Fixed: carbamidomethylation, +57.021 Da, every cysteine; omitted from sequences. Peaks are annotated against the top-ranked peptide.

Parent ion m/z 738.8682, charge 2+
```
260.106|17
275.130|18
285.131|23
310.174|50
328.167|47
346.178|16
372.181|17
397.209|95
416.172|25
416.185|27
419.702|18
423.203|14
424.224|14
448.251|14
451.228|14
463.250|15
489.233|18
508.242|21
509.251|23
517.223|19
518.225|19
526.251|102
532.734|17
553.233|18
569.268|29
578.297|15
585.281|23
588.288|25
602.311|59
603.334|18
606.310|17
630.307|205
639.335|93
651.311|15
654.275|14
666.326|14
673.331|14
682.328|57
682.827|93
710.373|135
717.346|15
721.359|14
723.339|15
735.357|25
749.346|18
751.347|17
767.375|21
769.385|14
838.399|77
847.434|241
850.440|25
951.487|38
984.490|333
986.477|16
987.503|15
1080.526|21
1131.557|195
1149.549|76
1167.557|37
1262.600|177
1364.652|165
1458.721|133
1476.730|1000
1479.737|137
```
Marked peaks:
310.174,y2
397.209,y3
526.251,y4
639.335,y5
710.373,y6
847.434,y7
424.224,y7^2+
984.490,y8
1131.557,y9
1262.600,y10
682.328,y11^2+
346.178,b3
630.307,b5
767.375,b6
838.399,b7
419.702,b7^2+
951.487,b8
1080.526,b9
1167.557,b10
508.242,y4-H2O
328.167,b3-H2O
749.346,b6-H2O
1149.549,b10-H2O
602.311,a5
1476.730,p
451.228,HAIE internal
517.223,TMFH internal
553.233,MFHH internal
682.827,y11^2+ 13C
Suggested sequence: ITMFHHAIESYK 0.99
Chemical formula: C68H101N17O18S; Calculated mass: 1475.7231 Da; Precursor error: -0.9 ppm; Intensity explained: 76%; Backbone bonds with an ion: 10 of 11; Observed mass: 1475.722 Da

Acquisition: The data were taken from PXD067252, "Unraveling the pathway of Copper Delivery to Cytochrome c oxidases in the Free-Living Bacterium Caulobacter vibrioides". The sample was taken from Caulobacter vibrioides NA1000. Sample conditions: strain: NA1000; material: whole cells. Enzyme: trypsin. The instrument was timsTOF Pro.